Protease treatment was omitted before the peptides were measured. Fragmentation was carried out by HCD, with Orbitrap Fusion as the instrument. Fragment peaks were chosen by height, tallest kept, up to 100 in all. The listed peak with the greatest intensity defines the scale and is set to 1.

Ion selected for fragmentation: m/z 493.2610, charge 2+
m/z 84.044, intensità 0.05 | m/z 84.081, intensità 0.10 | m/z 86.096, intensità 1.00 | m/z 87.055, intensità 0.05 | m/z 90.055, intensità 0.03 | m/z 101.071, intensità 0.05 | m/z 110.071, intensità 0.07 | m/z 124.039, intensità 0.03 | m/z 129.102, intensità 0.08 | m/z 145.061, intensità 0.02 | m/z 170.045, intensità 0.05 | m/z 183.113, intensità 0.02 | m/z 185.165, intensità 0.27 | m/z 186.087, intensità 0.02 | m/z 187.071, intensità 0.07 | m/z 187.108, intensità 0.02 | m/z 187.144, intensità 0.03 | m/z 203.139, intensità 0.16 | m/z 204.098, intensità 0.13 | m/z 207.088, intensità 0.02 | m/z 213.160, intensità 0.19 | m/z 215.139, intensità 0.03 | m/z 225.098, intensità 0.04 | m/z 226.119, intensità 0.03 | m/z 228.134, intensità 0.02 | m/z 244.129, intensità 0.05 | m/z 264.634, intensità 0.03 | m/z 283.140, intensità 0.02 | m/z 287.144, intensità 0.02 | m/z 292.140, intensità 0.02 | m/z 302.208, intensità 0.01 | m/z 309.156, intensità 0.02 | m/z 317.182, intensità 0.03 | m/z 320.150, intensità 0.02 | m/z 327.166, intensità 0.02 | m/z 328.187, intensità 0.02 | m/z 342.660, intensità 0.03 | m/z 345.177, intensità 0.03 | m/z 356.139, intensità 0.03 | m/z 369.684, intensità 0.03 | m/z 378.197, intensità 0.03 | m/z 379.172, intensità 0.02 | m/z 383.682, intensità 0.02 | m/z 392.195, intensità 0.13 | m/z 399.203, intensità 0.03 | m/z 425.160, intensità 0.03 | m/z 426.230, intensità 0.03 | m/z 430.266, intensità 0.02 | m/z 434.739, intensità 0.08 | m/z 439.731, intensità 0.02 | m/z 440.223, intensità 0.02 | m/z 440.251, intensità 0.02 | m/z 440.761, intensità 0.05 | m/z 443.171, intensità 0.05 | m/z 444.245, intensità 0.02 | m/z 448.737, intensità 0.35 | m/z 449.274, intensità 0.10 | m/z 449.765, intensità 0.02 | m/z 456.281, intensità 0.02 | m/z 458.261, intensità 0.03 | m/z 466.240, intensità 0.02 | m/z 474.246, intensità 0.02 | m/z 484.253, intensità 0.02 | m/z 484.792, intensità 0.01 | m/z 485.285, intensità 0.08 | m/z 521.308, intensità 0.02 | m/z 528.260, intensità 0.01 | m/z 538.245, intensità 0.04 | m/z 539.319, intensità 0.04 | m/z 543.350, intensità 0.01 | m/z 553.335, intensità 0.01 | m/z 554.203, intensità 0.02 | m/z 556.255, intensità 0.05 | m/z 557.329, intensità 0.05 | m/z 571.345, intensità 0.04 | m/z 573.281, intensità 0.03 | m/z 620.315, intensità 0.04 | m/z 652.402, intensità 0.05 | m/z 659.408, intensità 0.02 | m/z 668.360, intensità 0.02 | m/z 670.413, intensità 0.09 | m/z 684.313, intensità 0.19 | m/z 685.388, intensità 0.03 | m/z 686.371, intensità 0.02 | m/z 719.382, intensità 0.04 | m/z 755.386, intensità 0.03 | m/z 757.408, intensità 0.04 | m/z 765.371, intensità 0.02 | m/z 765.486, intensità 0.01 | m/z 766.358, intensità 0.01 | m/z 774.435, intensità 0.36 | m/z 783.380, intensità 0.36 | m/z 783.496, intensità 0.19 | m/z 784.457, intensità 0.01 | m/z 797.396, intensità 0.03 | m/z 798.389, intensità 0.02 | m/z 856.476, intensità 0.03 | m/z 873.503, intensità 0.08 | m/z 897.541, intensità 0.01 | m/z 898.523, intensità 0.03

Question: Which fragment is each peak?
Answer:
90.055 y(1)
203.139 y(2)
302.208 y(3)
430.266 y(4)
543.350 y(5)
356.139 b(3)
443.171 b(4)
556.255 b(5)
684.313 b(6)
342.660 b(6)^2
783.380 b(7)
392.195 b(7)^2
448.737 b(8)^2
292.140 b(3)-CH4SO
379.172 b(4)-CH4SO
425.160 b(4)-H2O
538.245 b(5)-H2O
620.315 b(6)-CH4SO
719.382 b(7)-CH4SO
765.371 b(7)-H2O
766.358 b(7)-NH3
383.682 b(7)-NH3^2
439.731 b(8)-H2O^2
440.223 b(8)-NH3^2
528.260 a(5)
755.386 a(7)
484.253 precursor-H2O^2
207.088 int(HS-H2O)
225.098 int(HS)
228.134 int(QV)
466.240 int(HSLQ)
84.044 Q-NH3 immonium
86.096 L/I immonium
101.071 Q immonium
110.071 H immonium

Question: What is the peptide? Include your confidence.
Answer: AM[Oxidation]HSLQVLA
Estimated probability: 0.99
Other contenders: none close
Probably mixed in: IVDKTIINA [z=2] - y(2) 204.098, b(2) 213.160, y(3) 317.182, b(3) 328.187, b(4) 456.281, b(5) 557.329, y(6) 659.408, b(6) 670.413, y(7) 774.435, b(7) 783.496, y(8) 873.503, b(8) 897.541